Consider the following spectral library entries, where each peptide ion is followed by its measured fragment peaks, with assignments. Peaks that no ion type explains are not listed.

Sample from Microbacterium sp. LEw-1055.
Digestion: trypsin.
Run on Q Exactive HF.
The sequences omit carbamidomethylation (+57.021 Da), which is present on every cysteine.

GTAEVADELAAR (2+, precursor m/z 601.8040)
mz:86.097 int:0.32 [L/I immonium]
mz:102.055 int:0.12 [E immonium]
mz:131.082 int:0.22 [a2]
mz:141.066 int:0.41 [b2-H2O]
mz:159.077 int:0.24 [b2]
mz:173.092 int:0.23 [internal TA]
mz:175.119 int:0.35 [y1]
mz:201.087 int:0.61 [internal AE]
mz:212.103 int:0.65 [b3-H2O]
mz:230.114 int:0.09 [b3]
mz:246.157 int:0.09 [y2]
mz:317.192 int:0.15 [y3]
mz:341.144 int:0.08 [b4-H2O]
mz:359.155 int:0.14 [b4]
mz:430.276 int:0.13 [y4]
mz:559.318 int:0.40 [y5]
mz:674.347 int:0.40 [y6]
mz:745.380 int:1.00 [y7]
mz:844.449 int:0.44 [y8]
mz:973.482 int:0.10 [y9]
Assignment confidence: almost certain

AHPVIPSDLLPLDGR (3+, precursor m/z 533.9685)
mz:112.087 int:0.07 [R-NH3 immonium]
mz:158.092 int:0.10 [y1-NH3]
mz:169.134 int:0.17 [internal PV-CO]
mz:175.119 int:0.32 [y1]
mz:197.128 int:0.27 [internal PV]
mz:209.103 int:0.47 [b2]
mz:232.140 int:1.00 [y2]
mz:300.120 int:0.09 [internal PSD]
mz:310.213 int:0.16 [internal PVI]
mz:330.137 int:0.06 [y3-NH3]
mz:347.166 int:0.09 [y3]
mz:405.225 int:0.19 [b4]
mz:460.251 int:0.09 [y4]
mz:518.308 int:0.24 [b5]
mz:557.303 int:0.94 [y5]
mz:817.419 int:0.22 [b8]
mz:930.502 int:0.07 [b9]
Assignment confidence: almost certain

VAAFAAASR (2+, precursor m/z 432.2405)
mz:72.081 int:1.00 [V immonium]
mz:120.081 int:0.29 [F immonium]
mz:143.118 int:0.33 [a2]
mz:158.093 int:0.09 [y1-NH3]
mz:171.113 int:0.55 [b2]
mz:175.119 int:0.21 [y1]
mz:242.150 int:0.08 [b3]
mz:245.124 int:0.09 [y2-NH3]
mz:290.148 int:0.08 [internal AAF]
mz:404.227 int:0.08 [y4]
mz:475.260 int:0.09 [y5]
mz:693.367 int:0.09 [y7]
Assignment confidence: almost certain

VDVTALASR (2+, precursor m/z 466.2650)
mz:72.081 int:1.00 [V immonium]
mz:74.061 int:0.04 [T immonium]
mz:86.097 int:0.71 [L/I immonium]
mz:112.088 int:0.05 [R-NH3 immonium]
mz:158.092 int:0.06 [y1-NH3]
mz:175.118 int:0.22 [y1]
mz:187.108 int:0.06 [a2]
mz:201.123 int:0.05 [internal VT]
mz:215.103 int:0.13 [b2]
mz:446.274 int:0.06 [y4]
mz:517.310 int:0.10 [y5]
mz:618.354 int:0.13 [y6]
Assignment confidence: almost certain